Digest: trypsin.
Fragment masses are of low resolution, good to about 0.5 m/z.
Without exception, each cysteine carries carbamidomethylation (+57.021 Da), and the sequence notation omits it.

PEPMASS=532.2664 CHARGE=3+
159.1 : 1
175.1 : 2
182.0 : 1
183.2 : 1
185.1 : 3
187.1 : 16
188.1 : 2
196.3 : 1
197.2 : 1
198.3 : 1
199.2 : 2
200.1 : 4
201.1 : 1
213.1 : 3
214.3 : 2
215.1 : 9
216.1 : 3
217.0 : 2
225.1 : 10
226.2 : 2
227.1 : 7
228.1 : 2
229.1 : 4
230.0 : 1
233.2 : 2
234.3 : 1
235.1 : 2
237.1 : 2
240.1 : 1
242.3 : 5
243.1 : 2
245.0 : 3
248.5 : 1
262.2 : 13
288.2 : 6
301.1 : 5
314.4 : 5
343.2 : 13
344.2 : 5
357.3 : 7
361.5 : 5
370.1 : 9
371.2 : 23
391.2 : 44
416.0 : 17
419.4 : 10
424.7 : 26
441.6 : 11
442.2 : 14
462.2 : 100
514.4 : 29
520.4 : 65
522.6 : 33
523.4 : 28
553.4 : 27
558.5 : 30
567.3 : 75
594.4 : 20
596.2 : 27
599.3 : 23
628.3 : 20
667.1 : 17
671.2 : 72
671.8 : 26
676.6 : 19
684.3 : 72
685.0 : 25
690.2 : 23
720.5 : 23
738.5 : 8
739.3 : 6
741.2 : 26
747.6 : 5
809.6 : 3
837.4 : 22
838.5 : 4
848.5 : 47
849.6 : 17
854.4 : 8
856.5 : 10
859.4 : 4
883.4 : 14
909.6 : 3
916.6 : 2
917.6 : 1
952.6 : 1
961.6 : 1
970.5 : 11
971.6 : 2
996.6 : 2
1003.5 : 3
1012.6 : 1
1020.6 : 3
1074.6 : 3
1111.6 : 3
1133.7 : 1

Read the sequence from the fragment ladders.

A neutral mass of 1593.777 Da follows from the precursor at m/z 532.2664 with charge 3+.

y series, read from the C-terminus, starting from water plus a proton (19.018):
y1 175.1: +156.1 = R
y2 262.2: +87.1 = S
y3 391.2: +129.0 = E
y4 462.2: +71.0 = A
y ion 854.4: +392.2 = a gap that this step does not resolve
Gap from the last y ion to MH+: 740.4 = a gap that this step does not resolve

The b ladder begins at 1.007 (a proton) and is read from the N-terminus:
b2 301.1: +300.1 = maybe H + Y, or N + W; order not shown
b ion 628.3: +327.2 = a gap that this step does not resolve
b ion 741.2: +112.9 = L/I
b ion 856.5: +115.3 = D
b ion 970.5: +114.0 = N

Across the two ladders, b 970.5 to the complement of y 462.2: 163.1 = Y

From these steps alone: [300.1][327.2]LDNYAESR. Read L as L or I.

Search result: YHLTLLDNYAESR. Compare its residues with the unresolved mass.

Gap 300.1 -> YH (300.122)
Gap 327.2 -> LTL (327.216)
The whole peptide comes to 1593.779 Da, against 1593.777 measured.

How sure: confident, 99%
Peak labels:
m/z 175.1: y1
m/z 245.0: y2-NH3
m/z 262.2: y2
m/z 301.1: b2
m/z 370.1: y6²⁺
m/z 371.2: b6²⁺
m/z 391.2: y3
m/z 462.2: y4
m/z 558.5: b9-H2O²⁺
m/z 567.3: b9²⁺
m/z 628.3: b5
m/z 667.1: b11²⁺
m/z 741.2: b6
m/z 854.4: y7
m/z 856.5: b7
m/z 970.5: b8
m/z 971.6: b8 M+1